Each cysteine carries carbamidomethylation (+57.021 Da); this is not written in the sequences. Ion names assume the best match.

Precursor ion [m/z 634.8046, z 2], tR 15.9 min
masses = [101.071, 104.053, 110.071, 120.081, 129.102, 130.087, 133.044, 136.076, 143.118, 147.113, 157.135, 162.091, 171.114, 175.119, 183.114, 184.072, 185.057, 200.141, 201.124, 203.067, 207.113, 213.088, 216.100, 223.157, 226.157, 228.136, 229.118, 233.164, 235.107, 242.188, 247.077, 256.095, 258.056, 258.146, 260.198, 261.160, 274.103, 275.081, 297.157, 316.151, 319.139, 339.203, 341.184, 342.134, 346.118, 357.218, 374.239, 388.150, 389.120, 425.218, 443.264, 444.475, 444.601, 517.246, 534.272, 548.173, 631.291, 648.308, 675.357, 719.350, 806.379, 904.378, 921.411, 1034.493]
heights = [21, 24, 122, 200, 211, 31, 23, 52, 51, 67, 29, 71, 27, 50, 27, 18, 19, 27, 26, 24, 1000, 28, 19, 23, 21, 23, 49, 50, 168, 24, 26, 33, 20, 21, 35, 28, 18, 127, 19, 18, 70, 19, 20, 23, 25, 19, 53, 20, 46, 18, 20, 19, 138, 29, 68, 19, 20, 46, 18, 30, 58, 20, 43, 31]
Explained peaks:
120.081,imm. F
129.102,y1-H2O
130.087,y1-NH3
133.044,imm. C(cam)
147.113,y1
185.057,internal-DS-H2O
200.141,internal-NL-CO
201.124,internal-LD-CO
203.067,internal-DS
207.113,a2
228.136,internal-NL
229.118,internal-LD
233.164,internal-FL-CO
235.107,b2
242.188,y2-H2O
256.095,internal-DSA-H2O
260.198,y2
261.160,internal-FL
274.103,internal-DSA
275.081,internal-NC
316.151,y5-NH3++
346.118,internal-ANC
357.218,y3-NH3
374.239,y3
389.120,internal-NCN
517.246,y4-NH3
534.272,y4
631.291,y5-NH3
648.308,y5
719.350,y6
806.379,y7
904.378,y8-NH3
921.411,y8
1034.493,y9
Plausible peptides:
  SFLDSANCNLK: 99%
Modified residues: only the fixed ones; Chemical formula: C53H85N15O19S; Theoretical neutral mass: 1267.5867 Da; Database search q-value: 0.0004; Neutral mass: 1267.595 Da

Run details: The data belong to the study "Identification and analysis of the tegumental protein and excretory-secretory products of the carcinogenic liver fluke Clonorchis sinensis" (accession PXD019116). Species listed for the study: Rattus norvegicus and Clonorchis sinensis. Recorded for this sample: time: adult stage. The enzyme used for digestion was trypsin. The experiment used LTQ Orbitrap Elite as its mass spectrometer.